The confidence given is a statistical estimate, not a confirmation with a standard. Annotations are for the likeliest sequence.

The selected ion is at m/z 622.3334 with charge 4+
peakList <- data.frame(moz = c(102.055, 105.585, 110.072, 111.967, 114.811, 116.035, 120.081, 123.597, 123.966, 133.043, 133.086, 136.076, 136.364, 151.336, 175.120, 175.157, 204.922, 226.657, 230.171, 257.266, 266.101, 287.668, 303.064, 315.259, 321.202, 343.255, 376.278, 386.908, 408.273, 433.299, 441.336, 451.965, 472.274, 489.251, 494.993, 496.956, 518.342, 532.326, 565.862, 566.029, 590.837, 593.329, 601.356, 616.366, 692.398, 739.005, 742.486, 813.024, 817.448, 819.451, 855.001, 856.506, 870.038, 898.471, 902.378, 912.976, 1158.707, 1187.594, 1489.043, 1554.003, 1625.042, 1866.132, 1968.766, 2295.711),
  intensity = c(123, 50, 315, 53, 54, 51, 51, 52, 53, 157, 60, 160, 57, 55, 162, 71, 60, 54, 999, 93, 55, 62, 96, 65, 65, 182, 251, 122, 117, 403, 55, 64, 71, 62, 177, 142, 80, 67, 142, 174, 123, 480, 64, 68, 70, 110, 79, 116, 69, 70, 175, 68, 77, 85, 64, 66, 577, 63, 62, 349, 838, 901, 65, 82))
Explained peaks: 376.28: y1 +K(tmt), 433.30: y2 +G, 593.33: y3 +C(cam), 692.40: y4 +V, 343.26: b1 +(tmt)-I, 1158.71: b6, 386.91: b6+++, 315.26: a1, 102.06: immonium E, 110.07: immonium H, 133.04: immonium C(cam), 136.08: immonium Y, 230.17: intact tag
Likeliest peptide: (tmt)-IHTGYK(tmt)PYSC(cam)EVC(cam)GK(tmt)
Reliability: very likely, 90%
Modified residues: a TMT 6/10/11-plex tag on the N-terminus, a TMT 6/10/11-plex tag on K6, carbamidomethylation on C10, carbamidomethylation on C13 and a TMT 6/10/11-plex tag on K15; Error: -0.9 ppm; Share of listed intensity explained: 39%; Bonds covered: 6 of 14; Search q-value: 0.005; From protein: Zinc finger and BTB domain-containing protein 14 (ZBTB14, O43829); Residues: 326-340; Neutral mass: 2485.304 Da; Residues whose order the peaks leave open: H2-K6, P7-E11

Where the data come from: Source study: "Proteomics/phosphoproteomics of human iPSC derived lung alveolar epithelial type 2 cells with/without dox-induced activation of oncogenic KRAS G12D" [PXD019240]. The sample was sourced from Homo sapiens. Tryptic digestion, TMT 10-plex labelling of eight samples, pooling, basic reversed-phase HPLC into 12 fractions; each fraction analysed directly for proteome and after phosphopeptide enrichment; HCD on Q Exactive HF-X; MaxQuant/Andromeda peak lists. Experimental condition: strain: iPSC line with NKX2-1 GFP and SFTPC tdTomato reporters; material: iPSC-derived alveolar epithelial type 2 cells; genotype: doxycycline-inducible KRAS G12D in AAVS1; extract: whole proteome; tmt mix: doxycycline vs vehicle. Protease: trypsin. Data were collected on Q Exactive HF-X. Note that fragments of known charge are reported as if singly charged.